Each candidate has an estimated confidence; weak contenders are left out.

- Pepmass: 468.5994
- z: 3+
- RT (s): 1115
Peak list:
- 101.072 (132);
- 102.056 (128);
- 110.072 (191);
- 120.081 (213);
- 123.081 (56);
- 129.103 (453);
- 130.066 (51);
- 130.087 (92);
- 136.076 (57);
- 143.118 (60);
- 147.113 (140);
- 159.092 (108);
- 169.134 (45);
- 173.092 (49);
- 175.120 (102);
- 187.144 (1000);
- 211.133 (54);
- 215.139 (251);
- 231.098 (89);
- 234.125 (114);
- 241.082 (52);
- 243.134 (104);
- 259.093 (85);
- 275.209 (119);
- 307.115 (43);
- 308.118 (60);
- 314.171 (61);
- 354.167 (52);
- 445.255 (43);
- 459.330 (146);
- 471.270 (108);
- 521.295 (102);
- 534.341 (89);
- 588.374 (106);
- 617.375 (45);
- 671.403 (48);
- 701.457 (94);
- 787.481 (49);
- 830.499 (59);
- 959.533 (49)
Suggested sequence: NFAGVQGLSVKAGR
Reliability: low, 60%
Peaks accounted for:
y(1): 175.12
y(6): 617.38
y(8): 787.48
a(2): 234.13
immonium Q: 101.07
immonium F: 120.08

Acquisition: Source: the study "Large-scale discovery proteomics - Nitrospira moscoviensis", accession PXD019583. Species of origin: Nitrospira moscoviensis. The digest was prepared with trypsin. Mass spectrometer used: Q Exactive.